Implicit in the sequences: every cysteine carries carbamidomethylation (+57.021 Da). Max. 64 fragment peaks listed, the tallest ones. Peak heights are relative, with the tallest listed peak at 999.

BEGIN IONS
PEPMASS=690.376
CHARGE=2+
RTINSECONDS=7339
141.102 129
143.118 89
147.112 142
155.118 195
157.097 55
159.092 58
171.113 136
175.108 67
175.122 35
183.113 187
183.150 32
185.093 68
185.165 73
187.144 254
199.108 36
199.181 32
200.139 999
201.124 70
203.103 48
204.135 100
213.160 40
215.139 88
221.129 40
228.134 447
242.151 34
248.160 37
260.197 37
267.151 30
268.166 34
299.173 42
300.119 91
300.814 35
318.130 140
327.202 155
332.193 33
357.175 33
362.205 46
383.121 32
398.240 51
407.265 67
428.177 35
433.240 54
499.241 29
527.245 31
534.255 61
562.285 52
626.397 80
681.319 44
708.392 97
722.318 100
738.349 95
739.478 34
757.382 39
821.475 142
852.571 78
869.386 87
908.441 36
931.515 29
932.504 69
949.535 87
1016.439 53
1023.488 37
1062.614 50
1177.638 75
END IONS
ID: TTDLQLSDVFLK - 99%
Modifications: none; Calculated monoisotopic mass: 1378.7344 Da; Matched intensity: 21%; Bonds covered: 8 of 11; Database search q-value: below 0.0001; Neutral mass: 1378.737 Da
Annotation: {"147.112": "y1", "175.108": "a2", "185.093": "b2-H2O", "203.103": "b2", "260.197": "y2", "300.119": "b3-H2O", "318.130": "b3", "357.175": "int DLQ", "407.265": "y3", "708.392": "y6", "821.475": "y7", "932.504": "y8-NH3", "949.535": "y8", "1062.614": "y9", "1177.638": "y10"}

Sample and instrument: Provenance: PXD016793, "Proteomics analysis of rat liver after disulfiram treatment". Species of origin: Rattus norvegicus. Sample conditions: strain: Sprague-Dawley; material: liver; treatment: none (standard diet alone); dose: 0 mg/kg body weight; medium: standard diet; time: 12 weeks. Proteolysis: trypsin. Note that the data were acquired on Q Exactive with HCD fragmentation.